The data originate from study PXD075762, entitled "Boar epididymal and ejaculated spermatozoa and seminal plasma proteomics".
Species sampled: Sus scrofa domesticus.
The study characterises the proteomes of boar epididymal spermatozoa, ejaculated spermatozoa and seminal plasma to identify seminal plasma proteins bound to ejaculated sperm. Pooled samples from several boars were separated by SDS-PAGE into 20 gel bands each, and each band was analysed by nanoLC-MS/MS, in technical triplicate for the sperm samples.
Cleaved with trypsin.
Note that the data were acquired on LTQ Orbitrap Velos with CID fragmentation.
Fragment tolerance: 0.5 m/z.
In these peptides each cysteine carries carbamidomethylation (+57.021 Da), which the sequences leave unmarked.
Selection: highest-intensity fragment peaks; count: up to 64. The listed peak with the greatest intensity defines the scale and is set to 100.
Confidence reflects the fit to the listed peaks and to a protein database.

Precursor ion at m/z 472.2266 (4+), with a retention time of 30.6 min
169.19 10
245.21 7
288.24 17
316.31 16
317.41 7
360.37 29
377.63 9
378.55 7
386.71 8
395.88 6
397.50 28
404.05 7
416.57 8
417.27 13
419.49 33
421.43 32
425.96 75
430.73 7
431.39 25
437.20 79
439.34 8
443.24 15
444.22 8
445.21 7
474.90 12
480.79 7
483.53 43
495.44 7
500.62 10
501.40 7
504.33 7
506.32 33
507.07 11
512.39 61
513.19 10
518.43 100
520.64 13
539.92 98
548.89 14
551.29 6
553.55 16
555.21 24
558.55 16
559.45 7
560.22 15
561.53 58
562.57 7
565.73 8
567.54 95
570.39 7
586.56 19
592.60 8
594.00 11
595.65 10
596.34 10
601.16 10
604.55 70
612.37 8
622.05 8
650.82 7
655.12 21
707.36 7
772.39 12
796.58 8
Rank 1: EGFDETEIQSAEKM(+15.99)KK - 0.99
PTMs: oxidation on M14 | Chemical formula: C79H128N20O31S | Calculated mass: 1884.8775 Da | Precursor error: -0.1 ppm | Bond coverage: 7 of 15 | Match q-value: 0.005
Ion assignments: y9+++ = 360.37 | y7++ = 419.49 | y11+++ = 437.20 | y8++ = 483.53 | y13+++ = 518.43 | y9++ = 539.92 | y14+++ = 567.54 | y15+++ = 586.56 | y10++ or b11++ = 604.55 | y11++ = 655.12